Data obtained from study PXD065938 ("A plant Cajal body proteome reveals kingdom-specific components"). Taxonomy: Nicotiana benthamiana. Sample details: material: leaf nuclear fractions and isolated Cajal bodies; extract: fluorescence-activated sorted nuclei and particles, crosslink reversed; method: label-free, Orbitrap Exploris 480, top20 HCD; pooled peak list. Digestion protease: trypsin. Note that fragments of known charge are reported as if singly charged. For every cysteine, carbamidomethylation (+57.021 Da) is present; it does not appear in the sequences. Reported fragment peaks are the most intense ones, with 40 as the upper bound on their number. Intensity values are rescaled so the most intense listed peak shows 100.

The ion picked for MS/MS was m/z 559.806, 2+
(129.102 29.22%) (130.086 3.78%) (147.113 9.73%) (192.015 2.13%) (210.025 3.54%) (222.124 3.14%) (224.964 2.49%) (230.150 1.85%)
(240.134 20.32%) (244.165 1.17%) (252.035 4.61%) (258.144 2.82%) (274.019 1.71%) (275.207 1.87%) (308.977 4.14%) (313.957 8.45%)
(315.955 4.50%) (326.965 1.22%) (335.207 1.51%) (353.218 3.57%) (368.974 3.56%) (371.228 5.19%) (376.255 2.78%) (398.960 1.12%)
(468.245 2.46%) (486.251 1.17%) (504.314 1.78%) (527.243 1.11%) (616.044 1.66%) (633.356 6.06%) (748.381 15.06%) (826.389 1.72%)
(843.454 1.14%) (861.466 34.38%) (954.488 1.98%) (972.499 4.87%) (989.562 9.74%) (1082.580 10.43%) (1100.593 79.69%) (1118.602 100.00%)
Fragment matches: 129.102 y1-H2O, 130.086 y1-NH3, 147.113 y1, 230.150 a2, 240.134 b2-H2O, 258.144 b2, 275.207 y2, 353.218 b3-H2O, 371.228 b3, 376.255 y3, 468.245 b4-H2O, 486.251 b4, 504.314 y4, 633.356 y5, 748.381 y6, 826.389 b7-H2O, 843.454 y7-H2O, 861.466 y7, 954.488 b8-H2O, 972.499 b8, 989.562 y8, 1118.602 precursor
Peptide call: EKLDEQTKK
ID confidence: 99%
Mods: none
Molecular formula: C47H83N13O18
Explained intensity: 66%
Residues the ladder does not order: none